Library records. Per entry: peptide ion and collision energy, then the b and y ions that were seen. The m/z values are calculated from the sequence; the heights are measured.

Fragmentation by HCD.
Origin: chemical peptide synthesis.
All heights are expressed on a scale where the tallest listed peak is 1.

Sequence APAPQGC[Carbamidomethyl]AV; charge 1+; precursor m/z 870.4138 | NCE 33
1. 169.0972 / 0.11 [b2]
2. 189.1234 / 0.01 [y2]
3. 240.1343 / 0.06 [b3]
4. 337.1870 / 0.03 [b4]
5. 349.1540 / 0.03 [y3]
6. 406.1755 / 0.04 [y4]
7. 465.2456 / 0.08 [b5]
8. 522.2671 / 0.06 [b6]
9. 534.2341 / 0.04 [y5]
10. 631.2868 / 1.00 [y6]
11. 682.2977 / 0.08 [b7]
12. 702.3239 / 0.11 [y7]
13. 753.3348 / 0.06 [b8]
14. 799.3767 / 0.09 [y8]

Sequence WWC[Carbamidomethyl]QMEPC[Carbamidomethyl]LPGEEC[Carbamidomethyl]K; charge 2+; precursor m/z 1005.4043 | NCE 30
1. 147.1128 / 0.02 [y1]
2. 307.1435 / 0.05 [y2]
3. 373.1659 / 0.19 [b2]
4. 533.1965 / 0.12 [b3]
5. 622.2501 / 0.03 [y5]
6. 661.2551 / 0.04 [b4]
7. 719.3029 / 1.00 [y6]
8. 832.3869 / 0.15 [y7]
9. 921.3382 / 0.04 [b6]
10. 1089.4703 / 0.97 [y9]
11. 1218.5129 / 0.17 [y10]
12. 1349.5535 / 0.14 [y11]
13. 1637.6427 / 0.10 [y13]

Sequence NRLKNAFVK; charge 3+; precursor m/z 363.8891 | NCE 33
1. 147.1128 / 1.00 [y1]
2. 197.1284 / 0.08 [y3²⁺]
3. 246.1812 / 0.48 [y2]
4. 271.1513 / 0.70 [b2]
5. 313.6903 / 0.14 [b5²⁺]
6. 349.2088 / 0.10 [b6²⁺]
7. 384.2354 / 0.27 [b3]
8. 393.2496 / 0.13 [y3]
9. 464.2867 / 0.20 [y4]
10. 512.3303 / 0.41 [b4]
11. 578.3297 / 0.08 [y5]
12. 626.3733 / 0.09 [b5]
13. 697.4104 / 0.08 [b6]
14. 844.4788 / 0.06 [b7]